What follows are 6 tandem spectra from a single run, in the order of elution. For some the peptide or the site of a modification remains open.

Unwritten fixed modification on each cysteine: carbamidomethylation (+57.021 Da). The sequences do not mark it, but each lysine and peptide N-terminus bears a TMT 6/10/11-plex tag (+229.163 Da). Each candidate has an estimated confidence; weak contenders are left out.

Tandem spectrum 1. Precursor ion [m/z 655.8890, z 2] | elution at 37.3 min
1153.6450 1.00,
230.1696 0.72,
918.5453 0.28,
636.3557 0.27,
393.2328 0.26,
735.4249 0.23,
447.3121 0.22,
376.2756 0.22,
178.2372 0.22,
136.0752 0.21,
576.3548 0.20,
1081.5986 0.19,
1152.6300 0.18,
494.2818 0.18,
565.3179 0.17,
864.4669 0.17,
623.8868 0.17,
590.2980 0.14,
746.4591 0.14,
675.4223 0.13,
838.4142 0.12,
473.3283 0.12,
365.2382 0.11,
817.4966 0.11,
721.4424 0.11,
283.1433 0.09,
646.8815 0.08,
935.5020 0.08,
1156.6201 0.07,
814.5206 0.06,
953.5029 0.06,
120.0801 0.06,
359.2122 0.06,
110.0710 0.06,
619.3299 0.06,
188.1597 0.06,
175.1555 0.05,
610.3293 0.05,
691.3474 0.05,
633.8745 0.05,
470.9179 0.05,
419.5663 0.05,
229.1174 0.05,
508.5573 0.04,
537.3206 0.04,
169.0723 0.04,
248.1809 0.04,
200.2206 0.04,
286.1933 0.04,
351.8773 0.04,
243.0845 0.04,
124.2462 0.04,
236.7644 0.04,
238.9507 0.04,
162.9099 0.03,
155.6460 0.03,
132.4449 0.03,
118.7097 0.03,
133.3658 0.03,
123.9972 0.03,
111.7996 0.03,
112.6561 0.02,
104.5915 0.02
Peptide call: YENVTVK [low] / YGSLDVAK [very low]
The fragments do not clearly separate these candidates.
Peak assignments for the first candidate:
136.0752: imm Y
230.1696: intact tag
365.2382: a1
376.2756: y1
393.2328: b1
494.2818: a2
646.8815: p-H2O++
918.5453: y6
935.5020: b6

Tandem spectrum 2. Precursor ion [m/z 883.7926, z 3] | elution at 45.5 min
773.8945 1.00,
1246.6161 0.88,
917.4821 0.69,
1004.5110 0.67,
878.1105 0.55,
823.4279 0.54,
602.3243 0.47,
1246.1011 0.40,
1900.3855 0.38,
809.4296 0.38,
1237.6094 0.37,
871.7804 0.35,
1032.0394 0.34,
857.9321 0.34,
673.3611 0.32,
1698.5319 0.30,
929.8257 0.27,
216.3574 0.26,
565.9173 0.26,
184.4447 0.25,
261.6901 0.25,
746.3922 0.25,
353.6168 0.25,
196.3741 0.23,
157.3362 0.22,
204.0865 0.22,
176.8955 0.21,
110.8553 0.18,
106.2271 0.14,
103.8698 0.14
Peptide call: NAGDKENSGTNVSPFAPGVSSR [high]
Explained intensity: 44%
Peak assignments:
602.3243: y6
673.3611: y7
773.8945: b11++
823.4279: b12++
857.9321: b13-H2O++
878.1105: p-NH3+++
917.4821: y9
1004.5110: y10
1032.0394: y18++

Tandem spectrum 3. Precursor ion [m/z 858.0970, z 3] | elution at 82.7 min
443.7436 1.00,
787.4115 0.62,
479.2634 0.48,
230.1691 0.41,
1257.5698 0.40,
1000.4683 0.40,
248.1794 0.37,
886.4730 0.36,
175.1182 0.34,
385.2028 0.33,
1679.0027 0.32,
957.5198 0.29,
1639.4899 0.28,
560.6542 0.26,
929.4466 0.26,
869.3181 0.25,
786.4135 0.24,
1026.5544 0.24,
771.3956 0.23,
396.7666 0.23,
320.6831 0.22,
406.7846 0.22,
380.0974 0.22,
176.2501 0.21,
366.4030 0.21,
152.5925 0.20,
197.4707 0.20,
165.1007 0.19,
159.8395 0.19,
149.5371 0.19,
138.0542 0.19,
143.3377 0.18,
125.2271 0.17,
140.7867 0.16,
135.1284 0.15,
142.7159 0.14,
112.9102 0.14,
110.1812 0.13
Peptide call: GGQVSEVASTAVGEAAAGSQQGPER [high]
Explained intensity: 31%
Peak assignments:
175.1182: y1
230.1691: intact tag
787.4115: b6
886.4730: b7
929.4466: y9
957.5198: b8
1000.4683: y10
1026.5544: b9-H2O
1257.5698: y13

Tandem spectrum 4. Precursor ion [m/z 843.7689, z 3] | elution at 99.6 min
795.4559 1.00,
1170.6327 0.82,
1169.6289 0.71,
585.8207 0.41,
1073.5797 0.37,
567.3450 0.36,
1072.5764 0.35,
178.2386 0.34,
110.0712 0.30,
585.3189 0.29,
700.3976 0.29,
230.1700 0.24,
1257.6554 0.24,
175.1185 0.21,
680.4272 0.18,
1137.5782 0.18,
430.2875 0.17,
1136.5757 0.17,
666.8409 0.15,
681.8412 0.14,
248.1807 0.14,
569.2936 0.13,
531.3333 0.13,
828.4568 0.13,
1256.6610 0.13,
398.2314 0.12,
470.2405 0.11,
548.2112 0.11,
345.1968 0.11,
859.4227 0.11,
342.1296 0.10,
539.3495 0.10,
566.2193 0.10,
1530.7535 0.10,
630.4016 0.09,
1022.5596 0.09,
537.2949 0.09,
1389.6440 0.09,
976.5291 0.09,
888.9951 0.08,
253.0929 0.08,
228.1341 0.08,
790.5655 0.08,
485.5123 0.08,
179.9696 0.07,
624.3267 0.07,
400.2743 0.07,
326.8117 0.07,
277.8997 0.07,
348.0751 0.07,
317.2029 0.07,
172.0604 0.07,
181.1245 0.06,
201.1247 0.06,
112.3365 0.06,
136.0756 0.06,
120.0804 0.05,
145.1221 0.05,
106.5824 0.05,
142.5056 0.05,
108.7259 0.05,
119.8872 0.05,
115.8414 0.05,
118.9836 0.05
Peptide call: SLHLDPEDHSPPFQPISVER [very high]
Explained intensity: 67%
Peak assignments:
110.0712: imm H
120.0804: imm F
175.1185: y1
201.1247: internal-IS
230.1700: intact tag
253.0929: internal-DH
317.2029: b1
342.1296: internal-DPE
398.2314: b5++
430.2875: b2
470.2405: internal-PPFQ
539.3495: a3
566.2193: internal-PEDHS
567.3450: b3
585.3189: y10++
585.8207: y10++ iso1
680.4272: b4
700.3976: y6
795.4559: b5
828.4568: y7
1072.5764: y9
1073.5797: y9 iso1
1136.5757: b8
1137.5782: b8 iso1
1169.6289: y10
1170.6327: y10 iso1
1256.6610: y11

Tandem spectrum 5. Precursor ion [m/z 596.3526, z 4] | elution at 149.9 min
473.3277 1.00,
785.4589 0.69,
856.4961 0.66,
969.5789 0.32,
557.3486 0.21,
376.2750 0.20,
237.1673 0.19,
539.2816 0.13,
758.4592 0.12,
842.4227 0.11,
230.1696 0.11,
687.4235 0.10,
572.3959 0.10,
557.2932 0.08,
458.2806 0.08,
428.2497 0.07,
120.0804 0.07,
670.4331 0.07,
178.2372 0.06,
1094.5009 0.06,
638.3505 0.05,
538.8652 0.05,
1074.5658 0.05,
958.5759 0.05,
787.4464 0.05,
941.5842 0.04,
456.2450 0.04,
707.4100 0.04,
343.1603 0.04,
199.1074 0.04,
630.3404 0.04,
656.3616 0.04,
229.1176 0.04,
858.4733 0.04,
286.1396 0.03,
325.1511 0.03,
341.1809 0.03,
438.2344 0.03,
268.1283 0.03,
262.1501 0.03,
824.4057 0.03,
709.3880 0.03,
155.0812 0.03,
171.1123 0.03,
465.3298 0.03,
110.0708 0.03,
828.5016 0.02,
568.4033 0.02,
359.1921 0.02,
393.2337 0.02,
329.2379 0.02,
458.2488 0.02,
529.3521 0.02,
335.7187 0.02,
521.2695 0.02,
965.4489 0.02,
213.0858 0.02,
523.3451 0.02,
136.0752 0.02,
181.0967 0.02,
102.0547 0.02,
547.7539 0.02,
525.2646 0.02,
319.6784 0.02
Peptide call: VEVLDAIPTSGLTVADVPK [very high]
Explained intensity: 77%
Peak assignments:
102.0547: imm E
171.1123: internal-GL
181.0967: internal-PT-H2O
199.1074: internal-PT
229.1176: internal-EV
230.1696: intact tag
237.1673: y2++
268.1283: internal-PTS-H2O
286.1396: internal-PTS
329.2379: b1
343.1603: internal-PTSG
359.1921: internal-TSGL
376.2750: y1
456.2450: internal-PTSGL
458.2806: b2
473.3277: y2
529.3521: a3
557.2932: internal-PTSGLT
557.3486: b3
572.3959: y3
670.4331: b4
687.4235: y4
707.4100: y12++
758.4592: y5
785.4589: b5
828.5016: a6
856.4961: b6
941.5842: a7
958.5759: y7
969.5789: b7

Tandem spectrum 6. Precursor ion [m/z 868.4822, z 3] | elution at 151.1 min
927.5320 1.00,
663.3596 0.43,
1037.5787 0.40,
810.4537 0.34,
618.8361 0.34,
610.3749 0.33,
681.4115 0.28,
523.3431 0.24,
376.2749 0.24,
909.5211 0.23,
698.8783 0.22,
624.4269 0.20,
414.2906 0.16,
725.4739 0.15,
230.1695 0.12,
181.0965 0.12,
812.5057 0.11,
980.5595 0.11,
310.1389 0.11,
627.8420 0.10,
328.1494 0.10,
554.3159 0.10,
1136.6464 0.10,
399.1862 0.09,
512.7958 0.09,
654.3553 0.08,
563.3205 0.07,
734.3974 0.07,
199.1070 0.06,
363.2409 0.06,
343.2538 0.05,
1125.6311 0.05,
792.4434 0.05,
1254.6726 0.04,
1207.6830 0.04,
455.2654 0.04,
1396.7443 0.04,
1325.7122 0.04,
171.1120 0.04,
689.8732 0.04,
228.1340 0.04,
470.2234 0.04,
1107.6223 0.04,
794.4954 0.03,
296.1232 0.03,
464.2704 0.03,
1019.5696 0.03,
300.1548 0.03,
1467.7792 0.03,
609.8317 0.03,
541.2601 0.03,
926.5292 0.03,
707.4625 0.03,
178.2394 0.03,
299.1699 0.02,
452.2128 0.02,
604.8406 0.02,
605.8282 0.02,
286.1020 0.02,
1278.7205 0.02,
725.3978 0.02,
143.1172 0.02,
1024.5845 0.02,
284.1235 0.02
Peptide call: DEPRGAAALPAATGSPGTRPRVAR [low]
Peak assignments:
230.1695: intact tag
618.8361: y12-H2O++
627.8420: y12++
654.3553: y13-H2O++
663.3596: y13++
689.8732: y14-H2O++
698.8783: y14++
1254.6726: y12
1325.7122: y13
1396.7443: y14

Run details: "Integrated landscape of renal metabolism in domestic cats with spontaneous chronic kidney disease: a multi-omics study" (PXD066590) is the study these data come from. Sample source (organism): Felis catus. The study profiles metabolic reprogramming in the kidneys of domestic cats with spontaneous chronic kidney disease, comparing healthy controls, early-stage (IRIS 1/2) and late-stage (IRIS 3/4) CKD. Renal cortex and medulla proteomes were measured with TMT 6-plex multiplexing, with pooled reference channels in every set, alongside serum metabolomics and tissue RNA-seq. The sample: material: kidney cortex. The enzyme used for digestion was trypsin. The mass spectrometer used for acquisition was Orbitrap Fusion Lumos.